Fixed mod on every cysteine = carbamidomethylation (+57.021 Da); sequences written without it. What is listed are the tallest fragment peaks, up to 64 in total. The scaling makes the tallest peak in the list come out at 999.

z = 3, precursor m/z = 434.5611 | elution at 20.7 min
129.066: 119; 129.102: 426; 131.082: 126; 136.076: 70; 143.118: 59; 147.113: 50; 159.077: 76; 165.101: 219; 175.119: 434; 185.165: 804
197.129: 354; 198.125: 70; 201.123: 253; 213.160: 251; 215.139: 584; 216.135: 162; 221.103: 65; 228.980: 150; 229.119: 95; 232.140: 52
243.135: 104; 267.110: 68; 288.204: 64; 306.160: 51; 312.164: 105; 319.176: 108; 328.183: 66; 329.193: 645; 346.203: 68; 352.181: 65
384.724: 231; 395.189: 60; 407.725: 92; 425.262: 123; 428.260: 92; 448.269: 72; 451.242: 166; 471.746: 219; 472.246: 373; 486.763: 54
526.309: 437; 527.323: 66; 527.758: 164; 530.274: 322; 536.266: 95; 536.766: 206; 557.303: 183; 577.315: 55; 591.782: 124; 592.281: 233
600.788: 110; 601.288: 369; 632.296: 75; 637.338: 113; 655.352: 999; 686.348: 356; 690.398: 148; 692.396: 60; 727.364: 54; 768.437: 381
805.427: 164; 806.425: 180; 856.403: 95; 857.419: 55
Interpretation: EISASKEEVPGR, probability 0.99
PTMs: none | Molecular formula: C54H92N16O21 | Residues whose order the peaks leave open: E1-I2
Interpreted peaks:
129.066: 119 <?>; 129.102: 426 <?>; 131.082: 126 <?>; 136.076: 70 <?>; 143.118: 59 <?>; 147.113: 50 <?>; 159.077: 76 <?>; 165.101: 219 <y(3)^2>; 175.119: 434 <y(1)>; 185.165: 804 <?>
197.129: 354 <?>; 198.125: 70 <?>; 201.123: 253 <?>; 213.160: 251 <?>; 215.139: 584 <a(2)>; 216.135: 162 <?>; 221.103: 65 <?>; 228.980: 150 <?>; 229.119: 95 <?>; 232.140: 52 <y(2)>
243.135: 104 <b(2)>; 267.110: 68 <?>; 288.204: 64 <?>; 306.160: 51 <?>; 312.164: 105 <y(3)-NH3>; 319.176: 108 <?>; 328.183: 66 <?>; 329.193: 645 <y(3)>; 346.203: 68 <?>; 352.181: 65 <?>
384.724: 231 <?>; 395.189: 60 <?>; 407.725: 92 <y(7)^2>; 425.262: 123 <?>; 428.260: 92 <y(4)>; 448.269: 72 <?>; 451.242: 166 <y(8)^2>; 471.746: 219 <?>; 472.246: 373 <?>; 486.763: 54 <y(9)^2>
526.309: 437 <?>; 527.323: 66 <?>; 527.758: 164 <?>; 530.274: 322 <y(10)^2>; 536.266: 95 <?>; 536.766: 206 <?>; 557.303: 183 <y(5)>; 577.315: 55 <?>; 591.782: 124 <?>; 592.281: 233 <?>
600.788: 110 <?>; 601.288: 369 <?>; 632.296: 75 <?>; 637.338: 113 <?>; 655.352: 999 <?>; 686.348: 356 <y(6)>; 690.398: 148 <?>; 692.396: 60 <?>; 727.364: 54 <b(7)-H2O>; 768.437: 381 <?>
805.427: 164 <?>; 806.425: 180 <?>; 856.403: 95 <b(8)-H2O>; 857.419: 55 <?>

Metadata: Conditions of this sample: organism: Metallosphaera javensis and Candidatus Micrarchaeota ARM-1; material: whole cells; treatment: co-culture with symbiont ARM-1. Enzymatic digestion was performed using trypsin. Run on Orbitrap Exploris 480, fragmented with HCD.